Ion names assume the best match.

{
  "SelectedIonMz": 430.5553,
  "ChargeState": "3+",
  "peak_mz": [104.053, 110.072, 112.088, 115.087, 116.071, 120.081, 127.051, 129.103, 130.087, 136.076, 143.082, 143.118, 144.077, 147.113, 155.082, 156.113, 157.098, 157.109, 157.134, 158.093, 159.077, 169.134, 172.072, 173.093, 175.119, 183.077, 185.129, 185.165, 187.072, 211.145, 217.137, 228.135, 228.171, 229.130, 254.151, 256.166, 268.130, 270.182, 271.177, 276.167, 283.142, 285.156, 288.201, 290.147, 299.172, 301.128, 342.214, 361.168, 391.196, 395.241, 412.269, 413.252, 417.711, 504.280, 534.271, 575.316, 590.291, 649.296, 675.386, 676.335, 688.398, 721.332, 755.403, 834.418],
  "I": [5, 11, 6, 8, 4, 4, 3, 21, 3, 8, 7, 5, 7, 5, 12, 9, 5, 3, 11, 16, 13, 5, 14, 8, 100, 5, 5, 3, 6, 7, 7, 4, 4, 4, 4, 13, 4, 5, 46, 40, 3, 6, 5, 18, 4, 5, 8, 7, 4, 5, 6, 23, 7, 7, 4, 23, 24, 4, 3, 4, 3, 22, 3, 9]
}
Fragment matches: y1 = 175.12, y2 = 290.15, y5 = 590.29, y6 = 721.33, y6++ = 361.17, y7 = 834.42, y7++ = 417.71, y1-H2O = 157.11, y1-NH3 = 158.09, b2-H2O = 183.08, a2 = 173.09, internal AVG = 228.14, internal VGV = 256.17, internal GVI = 270.18, imm M = 104.05, imm R-NH3 = 112.09
Best hit: EAVGVIMGKDDR, highly likely
Formula: C53H92N16O19S
Calculated monoisotopic mass: 1288.6445 Da
Mass error: -0.4 ppm
Explained intensity: 38%
Backbone bonds with an ion: 5 of 11
Taxon: Neurospora crassa
Observed mass: 1288.644 Da

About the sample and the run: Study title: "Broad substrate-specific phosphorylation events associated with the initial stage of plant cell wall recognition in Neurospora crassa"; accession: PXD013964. The sample originates from Neurospora crassa. Sample conditions: strain: FGSC 2489; genotype: wild type; medium: Vogel's salts, pre-grown on 2% sucrose; treatment: cellobiose; dose: 0.5%; time: 2 minute. Peptides were generated by digestion with trypsin. Instrument = Q Exactive.